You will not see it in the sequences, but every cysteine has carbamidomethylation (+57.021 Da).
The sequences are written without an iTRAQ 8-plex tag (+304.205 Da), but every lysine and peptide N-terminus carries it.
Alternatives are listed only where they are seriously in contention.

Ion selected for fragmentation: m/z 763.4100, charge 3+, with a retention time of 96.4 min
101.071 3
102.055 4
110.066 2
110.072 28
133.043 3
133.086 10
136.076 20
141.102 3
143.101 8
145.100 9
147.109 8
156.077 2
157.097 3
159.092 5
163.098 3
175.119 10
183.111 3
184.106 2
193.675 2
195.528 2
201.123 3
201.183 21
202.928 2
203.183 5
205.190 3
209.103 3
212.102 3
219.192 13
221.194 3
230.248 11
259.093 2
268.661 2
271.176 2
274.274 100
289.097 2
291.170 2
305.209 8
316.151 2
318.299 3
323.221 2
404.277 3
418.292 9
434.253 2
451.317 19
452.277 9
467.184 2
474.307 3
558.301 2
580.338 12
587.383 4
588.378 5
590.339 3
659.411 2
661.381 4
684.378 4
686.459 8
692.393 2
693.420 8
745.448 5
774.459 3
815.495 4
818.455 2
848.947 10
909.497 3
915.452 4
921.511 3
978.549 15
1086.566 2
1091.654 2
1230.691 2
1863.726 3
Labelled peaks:
- y1 +R, 175.119
- y4 +SVI, 474.307
- y5 +L, 587.383
- y6 +V, 686.459
- y7 +E, 815.495
- y8 +Y, 978.549
- y9 +I, 1091.654
- b1 +F, 452.277
- b2 +Q, 580.338
- b3 +L, 693.420
- b5 +TD, 909.497
- y2-NH3, 271.176
- imm(Q), 101.071
- imm(E), 102.055
- imm(C(cam)), 133.043
- imm(Y), 136.076
Proposed peptide: FQLTDCQIYEVLSVIR
Estimated confidence: very high, 99%
Other possibilities: none
Modified residues: only the fixed ones; Formula: C96[13C]7H166N25[15N]O30S; Calculated monoisotopic mass: 2287.2189 Da; Mass error: -4.7 ppm; Backbone bonds with an ion: 11 of 15; Observed mass: 2287.208 Da; Residues whose order the peaks leave open: T4-D5, C6-Q7, S13-I15

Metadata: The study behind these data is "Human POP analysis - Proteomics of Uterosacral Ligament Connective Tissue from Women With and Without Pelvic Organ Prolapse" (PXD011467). Taxon: Homo sapiens. Sample conditions: material: uterosacral ligament connective tissue. The proteins were cleaved with trypsin. Acquisition was done on Q Exactive.